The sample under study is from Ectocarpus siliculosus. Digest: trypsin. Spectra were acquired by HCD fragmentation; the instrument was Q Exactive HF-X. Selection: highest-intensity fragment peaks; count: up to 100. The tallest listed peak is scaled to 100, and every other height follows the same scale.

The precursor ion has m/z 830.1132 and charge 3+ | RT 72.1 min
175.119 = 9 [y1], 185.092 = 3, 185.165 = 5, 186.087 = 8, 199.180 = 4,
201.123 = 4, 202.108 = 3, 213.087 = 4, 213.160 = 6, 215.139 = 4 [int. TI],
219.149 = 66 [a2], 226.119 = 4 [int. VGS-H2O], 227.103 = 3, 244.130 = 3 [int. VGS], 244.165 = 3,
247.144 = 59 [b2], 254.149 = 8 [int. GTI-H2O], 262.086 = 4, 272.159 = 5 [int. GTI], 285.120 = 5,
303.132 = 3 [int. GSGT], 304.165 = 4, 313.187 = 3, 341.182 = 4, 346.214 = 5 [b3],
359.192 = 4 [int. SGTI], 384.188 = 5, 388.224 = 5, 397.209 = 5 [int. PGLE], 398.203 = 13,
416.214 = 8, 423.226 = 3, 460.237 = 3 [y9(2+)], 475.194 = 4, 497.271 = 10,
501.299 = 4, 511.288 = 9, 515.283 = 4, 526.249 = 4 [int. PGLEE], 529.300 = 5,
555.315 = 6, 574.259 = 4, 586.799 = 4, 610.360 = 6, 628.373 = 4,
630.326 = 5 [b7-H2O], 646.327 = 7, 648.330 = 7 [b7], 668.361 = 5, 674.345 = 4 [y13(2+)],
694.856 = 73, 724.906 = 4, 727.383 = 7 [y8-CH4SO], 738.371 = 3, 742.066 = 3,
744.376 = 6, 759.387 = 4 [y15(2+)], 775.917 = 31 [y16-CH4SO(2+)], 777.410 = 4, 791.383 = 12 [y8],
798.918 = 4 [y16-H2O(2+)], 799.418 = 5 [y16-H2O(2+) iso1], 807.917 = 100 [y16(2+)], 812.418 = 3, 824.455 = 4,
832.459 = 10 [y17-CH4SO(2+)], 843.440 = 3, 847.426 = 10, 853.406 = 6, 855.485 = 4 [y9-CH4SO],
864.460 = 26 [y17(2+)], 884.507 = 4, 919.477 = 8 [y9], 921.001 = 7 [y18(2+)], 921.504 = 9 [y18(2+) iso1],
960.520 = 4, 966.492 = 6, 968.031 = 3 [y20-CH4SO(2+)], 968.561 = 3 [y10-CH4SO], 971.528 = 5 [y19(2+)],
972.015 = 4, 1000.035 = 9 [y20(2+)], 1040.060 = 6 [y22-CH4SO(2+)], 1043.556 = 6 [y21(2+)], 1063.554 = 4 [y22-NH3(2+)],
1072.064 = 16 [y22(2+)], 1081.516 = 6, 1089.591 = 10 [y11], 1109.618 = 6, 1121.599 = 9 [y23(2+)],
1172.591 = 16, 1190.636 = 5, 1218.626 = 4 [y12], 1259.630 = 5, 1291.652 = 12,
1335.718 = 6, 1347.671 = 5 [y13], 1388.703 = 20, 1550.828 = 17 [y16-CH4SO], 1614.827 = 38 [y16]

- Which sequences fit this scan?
  FVVGSGTIIPGLEEGIKGM(+15.99)QAGGVR
Est. probability: 0.99
Another precursor seems to contribute: NASPPLDLSEYDALR (2+, m/z 830.91): b2 (186.09); y7 (853.41); y8 (966.49); y9 (1081.52); y11 (1291.65); y12 (1388.70)